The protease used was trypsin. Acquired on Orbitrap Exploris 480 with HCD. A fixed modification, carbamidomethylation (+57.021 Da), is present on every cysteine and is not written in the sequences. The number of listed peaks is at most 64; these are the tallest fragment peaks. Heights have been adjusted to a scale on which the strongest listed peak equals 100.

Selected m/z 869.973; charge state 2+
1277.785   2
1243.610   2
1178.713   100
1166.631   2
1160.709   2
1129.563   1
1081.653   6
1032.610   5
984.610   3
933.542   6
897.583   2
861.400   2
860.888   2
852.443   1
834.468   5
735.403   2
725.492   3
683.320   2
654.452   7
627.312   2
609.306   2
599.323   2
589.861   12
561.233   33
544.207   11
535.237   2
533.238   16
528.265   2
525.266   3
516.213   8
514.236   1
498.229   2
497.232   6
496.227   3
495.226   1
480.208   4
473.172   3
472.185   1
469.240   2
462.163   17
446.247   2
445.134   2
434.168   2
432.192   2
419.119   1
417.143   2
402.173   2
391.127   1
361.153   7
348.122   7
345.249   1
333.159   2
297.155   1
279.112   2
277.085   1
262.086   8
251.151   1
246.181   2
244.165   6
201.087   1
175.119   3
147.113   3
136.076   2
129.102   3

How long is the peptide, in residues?
A total of 17 residues.

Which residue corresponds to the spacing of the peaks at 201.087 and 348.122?
Measured gap 147.035 versus residue mass 147.035: a match to methionine (M) with oxidation.

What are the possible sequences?
1. AEM[Oxidation]NVPPSATAPLVVVK	0.99

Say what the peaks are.
- y1, 147.11
- y2, 246.18
- y3, 345.25
- y6, 654.45
- y7, 725.49
- y9, 897.58
- y10, 984.61
- y11, 1081.65
- y12, 1178.71
- y12++, 589.86
- y13, 1277.79
- b2, 201.09
- b3, 348.12
- b4, 462.16
- b5, 561.23
- y1-H2O, 129.10
- y12-H2O, 1160.71
- b4-NH3, 445.13
- b5-CH4SO, 497.23
- b5-NH3, 544.21
- a4, 434.17
- a5, 533.24
- int M[Oxidation]N, 262.09
- int EM[Oxidation], 277.09
- int M[Oxidation]NV, 361.15
- int EM[Oxidation]N, 391.13
- int PPSATA, 525.27

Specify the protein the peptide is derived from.
Valine--tRNA ligase (valS, Q1MHN6, Rhizobium johnstonii), residues 809 to 825; number of other genes with the same peptide: 1.

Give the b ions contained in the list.
b2, b3, b4 and b5.